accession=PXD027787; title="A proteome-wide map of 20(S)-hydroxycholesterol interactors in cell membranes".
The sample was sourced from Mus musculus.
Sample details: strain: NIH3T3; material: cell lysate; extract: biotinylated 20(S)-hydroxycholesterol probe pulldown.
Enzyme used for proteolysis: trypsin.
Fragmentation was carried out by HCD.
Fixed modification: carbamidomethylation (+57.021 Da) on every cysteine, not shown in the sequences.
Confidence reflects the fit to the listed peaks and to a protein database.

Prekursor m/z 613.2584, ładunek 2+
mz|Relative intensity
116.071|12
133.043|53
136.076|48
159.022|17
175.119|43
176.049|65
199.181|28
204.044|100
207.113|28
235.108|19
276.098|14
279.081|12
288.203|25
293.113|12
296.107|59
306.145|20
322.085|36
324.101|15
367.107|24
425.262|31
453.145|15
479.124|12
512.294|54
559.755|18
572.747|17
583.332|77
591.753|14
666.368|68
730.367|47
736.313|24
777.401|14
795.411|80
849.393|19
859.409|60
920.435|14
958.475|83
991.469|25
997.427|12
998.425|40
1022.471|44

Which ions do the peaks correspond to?
m/z 133.043: immonium C(cam)
m/z 136.076: immonium Y
m/z 175.119: y1
m/z 176.049: a1
m/z 204.044: b1
m/z 288.203: y2
m/z 293.113: internal YE
m/z 367.107: b2
m/z 425.262: y3
m/z 512.294: y4
m/z 583.332: y5
m/z 666.368: y6-CH4SO
m/z 730.367: y6
m/z 795.411: y7-CH4SO
m/z 859.409: y7
m/z 958.475: y8-CH4SO
m/z 1022.471: y8

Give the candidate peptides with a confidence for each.
(carb)-CYEM(ox)ASHLR [fairly confident, 90%]